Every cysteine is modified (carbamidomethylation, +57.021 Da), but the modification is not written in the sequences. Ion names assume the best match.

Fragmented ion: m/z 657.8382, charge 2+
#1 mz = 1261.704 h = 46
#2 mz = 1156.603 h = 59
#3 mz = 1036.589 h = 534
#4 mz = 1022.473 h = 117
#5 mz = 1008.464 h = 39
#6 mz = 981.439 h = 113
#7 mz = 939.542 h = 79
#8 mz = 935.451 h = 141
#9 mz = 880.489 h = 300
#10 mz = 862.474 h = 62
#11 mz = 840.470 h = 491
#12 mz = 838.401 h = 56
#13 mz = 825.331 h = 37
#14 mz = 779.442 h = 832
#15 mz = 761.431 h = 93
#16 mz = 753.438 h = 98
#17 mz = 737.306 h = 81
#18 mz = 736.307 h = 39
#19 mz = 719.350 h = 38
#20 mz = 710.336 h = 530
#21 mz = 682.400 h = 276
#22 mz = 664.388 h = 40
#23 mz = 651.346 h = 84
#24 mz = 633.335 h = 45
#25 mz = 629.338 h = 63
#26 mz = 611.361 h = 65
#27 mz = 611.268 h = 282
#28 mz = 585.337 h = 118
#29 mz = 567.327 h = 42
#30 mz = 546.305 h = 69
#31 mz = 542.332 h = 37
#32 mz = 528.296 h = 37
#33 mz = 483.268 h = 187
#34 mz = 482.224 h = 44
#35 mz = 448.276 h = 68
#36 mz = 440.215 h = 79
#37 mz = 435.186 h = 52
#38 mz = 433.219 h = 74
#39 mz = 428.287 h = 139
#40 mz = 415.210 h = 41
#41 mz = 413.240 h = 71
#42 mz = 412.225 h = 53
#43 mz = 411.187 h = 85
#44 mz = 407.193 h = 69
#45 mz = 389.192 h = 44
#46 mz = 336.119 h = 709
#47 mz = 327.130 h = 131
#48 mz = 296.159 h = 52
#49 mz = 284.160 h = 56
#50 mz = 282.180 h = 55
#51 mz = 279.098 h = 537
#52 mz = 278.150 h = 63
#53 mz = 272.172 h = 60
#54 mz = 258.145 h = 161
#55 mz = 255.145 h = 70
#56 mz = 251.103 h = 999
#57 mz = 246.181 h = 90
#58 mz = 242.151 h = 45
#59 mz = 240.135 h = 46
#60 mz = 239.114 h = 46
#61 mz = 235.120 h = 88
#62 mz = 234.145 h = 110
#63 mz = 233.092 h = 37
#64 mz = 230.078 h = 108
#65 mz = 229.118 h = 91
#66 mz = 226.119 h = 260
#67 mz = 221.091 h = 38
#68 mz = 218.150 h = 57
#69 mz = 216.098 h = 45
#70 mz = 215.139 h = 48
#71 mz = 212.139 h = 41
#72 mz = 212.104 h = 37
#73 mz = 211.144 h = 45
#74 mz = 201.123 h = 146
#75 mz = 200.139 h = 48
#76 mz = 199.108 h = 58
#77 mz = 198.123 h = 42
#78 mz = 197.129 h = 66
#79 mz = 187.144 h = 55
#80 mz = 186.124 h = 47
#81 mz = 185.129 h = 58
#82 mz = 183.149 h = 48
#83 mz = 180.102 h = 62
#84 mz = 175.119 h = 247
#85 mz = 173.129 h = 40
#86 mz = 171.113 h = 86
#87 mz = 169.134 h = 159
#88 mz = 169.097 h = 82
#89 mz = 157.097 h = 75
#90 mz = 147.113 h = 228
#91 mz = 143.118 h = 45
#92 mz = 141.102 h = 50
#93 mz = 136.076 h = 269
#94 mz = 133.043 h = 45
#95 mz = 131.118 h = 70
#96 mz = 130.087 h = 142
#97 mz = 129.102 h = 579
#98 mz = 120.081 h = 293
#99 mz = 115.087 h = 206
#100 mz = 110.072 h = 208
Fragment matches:
251.103	a2
779.442	y7
336.119	b3
129.102	y1-H2O
279.098	b2
1036.589	y10
880.489	y8
136.076	imm Y
147.113	y1
110.072	imm H
258.145	int. GVT
201.123	int. VT
130.087	y1-NH3
585.337	y5
234.145	y2
761.431	y7-H2O
235.120	int. PH
171.113	int. TP-CO
157.097	int. GV
433.219	int. TPPH
546.305	int. PPHTI
407.193	a4
448.276	y4
197.129	int. TI-H2O
278.150	int. TPP-H2O
862.474	y8-H2O
199.108	int. TP
187.144	int. TI-CO
296.159	int. TPP
435.186	b4
215.139	int. TI
239.114	int. HT
240.135	int. GVT-H2O
633.335	int. PPHTIS
567.327	y5-H2O
173.129	int. VT-CO
221.091	int. YG
Matches:
1. DYGVTPPHTISK, 99%
Chemical formula: C59H91N15O19; Monoisotopic mass: 1313.6616 Da; Bonds covered: 8 of 11; Precursor neutral mass: 1313.662 Da

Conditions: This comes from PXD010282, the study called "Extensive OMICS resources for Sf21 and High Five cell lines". The study covers Spodoptera frugiperda and Trichoplusia ni. The peptides come from proteins digested with trypsin. These are deconvoluted peaks, so an ion of higher charge, the precursor included, can appear at its 1+ m/z.